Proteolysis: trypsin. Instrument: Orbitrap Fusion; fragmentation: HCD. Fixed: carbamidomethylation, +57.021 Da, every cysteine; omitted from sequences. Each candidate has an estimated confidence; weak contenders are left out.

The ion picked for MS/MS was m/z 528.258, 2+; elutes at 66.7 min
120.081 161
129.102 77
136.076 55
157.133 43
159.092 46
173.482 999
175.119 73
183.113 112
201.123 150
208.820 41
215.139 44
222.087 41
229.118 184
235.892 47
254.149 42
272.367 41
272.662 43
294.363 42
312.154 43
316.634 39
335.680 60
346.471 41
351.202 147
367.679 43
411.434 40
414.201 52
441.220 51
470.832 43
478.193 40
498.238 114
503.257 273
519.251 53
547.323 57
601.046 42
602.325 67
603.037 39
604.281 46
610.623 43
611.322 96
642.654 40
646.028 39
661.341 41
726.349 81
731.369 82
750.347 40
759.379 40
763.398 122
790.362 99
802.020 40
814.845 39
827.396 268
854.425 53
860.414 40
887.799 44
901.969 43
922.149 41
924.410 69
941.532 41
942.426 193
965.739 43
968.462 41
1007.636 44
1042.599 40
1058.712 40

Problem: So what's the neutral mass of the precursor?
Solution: Applying (m/z − 1.00728) × 2 yields 1054.501 Da.

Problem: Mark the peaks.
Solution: 351.20 = y3, 498.24 = y4, 611.32 = y5, 726.35 = y6, 827.40 = y7, 414.20 = y7²⁺, 942.43 = y8, 229.12 = b2, 129.10 = y1-H2O, 547.32 = y5-CH4SO, 763.40 = y7-CH4SO, 924.41 = y8-H2O, 312.15 = b3-H2O, 201.12 = a2, 519.25 = p-H2O²⁺, 120.08 = immonium F

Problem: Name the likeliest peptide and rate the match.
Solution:
1. LDTDIM(+15.99)FGK, 99%